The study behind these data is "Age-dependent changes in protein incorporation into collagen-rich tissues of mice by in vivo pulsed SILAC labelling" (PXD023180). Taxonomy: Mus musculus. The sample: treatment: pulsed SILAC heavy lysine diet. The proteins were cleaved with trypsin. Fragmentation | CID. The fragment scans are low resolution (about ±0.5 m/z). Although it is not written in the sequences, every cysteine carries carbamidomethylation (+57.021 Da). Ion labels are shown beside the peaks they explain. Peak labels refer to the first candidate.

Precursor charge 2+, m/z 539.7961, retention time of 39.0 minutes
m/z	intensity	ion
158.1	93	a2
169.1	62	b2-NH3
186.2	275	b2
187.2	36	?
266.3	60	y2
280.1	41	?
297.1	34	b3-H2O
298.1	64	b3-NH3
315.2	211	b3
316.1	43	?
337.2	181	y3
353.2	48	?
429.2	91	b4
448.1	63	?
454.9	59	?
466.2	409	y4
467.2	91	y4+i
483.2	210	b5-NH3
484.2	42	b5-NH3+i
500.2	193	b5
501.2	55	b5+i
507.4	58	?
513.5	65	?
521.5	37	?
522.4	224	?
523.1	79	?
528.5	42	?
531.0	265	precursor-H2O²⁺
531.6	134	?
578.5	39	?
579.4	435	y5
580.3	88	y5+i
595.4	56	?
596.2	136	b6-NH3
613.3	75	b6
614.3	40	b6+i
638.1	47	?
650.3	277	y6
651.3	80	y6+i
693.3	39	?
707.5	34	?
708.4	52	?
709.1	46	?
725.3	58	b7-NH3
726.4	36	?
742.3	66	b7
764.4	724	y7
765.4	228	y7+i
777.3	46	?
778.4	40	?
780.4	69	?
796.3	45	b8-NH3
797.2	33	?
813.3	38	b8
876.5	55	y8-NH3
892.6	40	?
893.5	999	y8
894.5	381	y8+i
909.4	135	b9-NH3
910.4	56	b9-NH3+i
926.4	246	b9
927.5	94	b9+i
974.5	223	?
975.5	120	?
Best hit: NAENAIEALK[+6.0201]
P(correct): 99%
Other candidates: none in contention
Mods: a heavy SILAC label on K10; Matched intensity: 78%; Cleavages seen: 8 of 9; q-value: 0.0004; Order not fixed by the main ion series: N1-A2